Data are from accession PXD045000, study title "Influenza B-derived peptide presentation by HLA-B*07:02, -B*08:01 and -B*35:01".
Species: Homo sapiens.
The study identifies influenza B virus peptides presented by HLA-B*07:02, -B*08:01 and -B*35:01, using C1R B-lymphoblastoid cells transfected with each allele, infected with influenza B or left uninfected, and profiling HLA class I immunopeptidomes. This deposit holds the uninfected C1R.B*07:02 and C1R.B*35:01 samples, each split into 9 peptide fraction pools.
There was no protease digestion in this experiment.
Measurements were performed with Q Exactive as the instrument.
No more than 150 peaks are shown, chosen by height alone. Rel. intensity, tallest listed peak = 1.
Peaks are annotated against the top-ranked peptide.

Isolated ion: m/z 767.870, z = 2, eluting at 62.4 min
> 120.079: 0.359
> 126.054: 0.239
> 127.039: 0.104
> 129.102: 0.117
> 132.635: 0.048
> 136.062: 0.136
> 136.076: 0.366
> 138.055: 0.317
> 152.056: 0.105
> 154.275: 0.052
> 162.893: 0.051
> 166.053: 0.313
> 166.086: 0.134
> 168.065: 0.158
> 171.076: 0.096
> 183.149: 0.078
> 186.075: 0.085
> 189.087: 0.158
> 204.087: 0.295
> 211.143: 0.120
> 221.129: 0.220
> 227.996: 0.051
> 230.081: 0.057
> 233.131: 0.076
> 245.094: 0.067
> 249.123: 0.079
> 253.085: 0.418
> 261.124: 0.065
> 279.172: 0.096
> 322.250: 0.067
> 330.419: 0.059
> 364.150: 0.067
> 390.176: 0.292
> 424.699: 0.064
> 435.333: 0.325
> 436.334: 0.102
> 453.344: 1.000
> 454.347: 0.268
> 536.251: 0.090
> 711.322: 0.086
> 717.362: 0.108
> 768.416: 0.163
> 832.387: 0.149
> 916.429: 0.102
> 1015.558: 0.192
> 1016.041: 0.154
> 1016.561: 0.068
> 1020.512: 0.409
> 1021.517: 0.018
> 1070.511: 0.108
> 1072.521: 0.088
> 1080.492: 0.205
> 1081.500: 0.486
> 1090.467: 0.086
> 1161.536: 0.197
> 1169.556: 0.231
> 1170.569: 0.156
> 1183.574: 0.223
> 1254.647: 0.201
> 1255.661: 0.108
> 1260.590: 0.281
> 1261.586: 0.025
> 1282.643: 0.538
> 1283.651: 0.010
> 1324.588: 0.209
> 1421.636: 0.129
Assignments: y1 = 166.053, y2 = 253.085, y10 = 1324.588, y11 = 1421.636, y11 2+ = 711.322, b2 = 211.143, b8 = 1020.512, b9 = 1183.574, b10 = 1282.643, y2-CH4SO = 189.087, y10-CH4SO = 1260.590, a2 = 183.149, a10 = 1254.647, imm F = 120.079, imm Y = 136.076, b8 M+1 = 1021.517, a10 M+1 = 1255.661, y10-CH4SO M+1 = 1261.586, b10 M+1 = 1283.651
Best hit: LPYFDRLDYVSM[Oxidation]
Probability: 99%
Modifications: oxidation on M12
Molecular formula: C71H103N15O21S
Monoisotopic mass: 1533.7174 Da
Explained intensity: 35%
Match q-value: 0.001
Organism: Homo sapiens
Observed mass: 1533.725 Da